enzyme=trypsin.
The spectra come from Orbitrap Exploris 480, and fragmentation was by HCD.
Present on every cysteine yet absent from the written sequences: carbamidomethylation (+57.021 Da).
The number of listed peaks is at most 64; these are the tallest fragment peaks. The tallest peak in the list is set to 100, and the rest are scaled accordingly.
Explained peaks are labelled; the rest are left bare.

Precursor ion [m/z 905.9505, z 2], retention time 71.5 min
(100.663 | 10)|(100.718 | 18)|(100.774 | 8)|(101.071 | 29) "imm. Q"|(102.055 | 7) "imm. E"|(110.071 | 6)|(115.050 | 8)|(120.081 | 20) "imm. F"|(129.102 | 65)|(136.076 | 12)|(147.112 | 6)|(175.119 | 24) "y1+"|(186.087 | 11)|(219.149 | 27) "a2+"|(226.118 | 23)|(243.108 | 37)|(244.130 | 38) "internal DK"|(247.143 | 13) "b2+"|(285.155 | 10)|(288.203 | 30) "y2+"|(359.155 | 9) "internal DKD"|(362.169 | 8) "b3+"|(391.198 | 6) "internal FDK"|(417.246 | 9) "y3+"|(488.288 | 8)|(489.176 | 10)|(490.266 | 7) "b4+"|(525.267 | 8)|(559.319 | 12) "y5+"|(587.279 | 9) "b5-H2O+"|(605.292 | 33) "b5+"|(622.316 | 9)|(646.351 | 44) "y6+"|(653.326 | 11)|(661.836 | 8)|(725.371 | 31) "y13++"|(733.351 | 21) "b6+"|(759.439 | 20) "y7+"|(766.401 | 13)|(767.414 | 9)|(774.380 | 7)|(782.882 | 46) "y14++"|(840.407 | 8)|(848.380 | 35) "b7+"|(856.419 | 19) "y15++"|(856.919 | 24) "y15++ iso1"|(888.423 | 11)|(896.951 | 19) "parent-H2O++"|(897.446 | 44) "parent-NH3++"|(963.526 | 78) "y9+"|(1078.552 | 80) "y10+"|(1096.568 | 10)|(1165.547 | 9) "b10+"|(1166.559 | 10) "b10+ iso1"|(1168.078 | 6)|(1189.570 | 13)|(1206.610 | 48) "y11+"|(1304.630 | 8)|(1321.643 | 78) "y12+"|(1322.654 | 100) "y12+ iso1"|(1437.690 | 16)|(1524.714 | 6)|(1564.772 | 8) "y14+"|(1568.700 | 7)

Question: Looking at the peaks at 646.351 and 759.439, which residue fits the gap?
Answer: For a gap of 113.088, the match is leucine or isoleucine (L/I), with residue mass 113.084.

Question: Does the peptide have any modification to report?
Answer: Yes, modified as follows: deamidation on N7.

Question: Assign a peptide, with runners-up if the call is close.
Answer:
  VFDKDQN[Deamidated]GFISAAELR	99%

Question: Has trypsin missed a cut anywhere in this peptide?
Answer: 1, located after K4.

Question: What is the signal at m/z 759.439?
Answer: m/z: 759.439 | Ion: y7+ | Description: the last 7 residues (ISAAELR), charge 1+

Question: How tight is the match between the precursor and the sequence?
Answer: Calc. m/z 905.9521, error -1.8 ppm.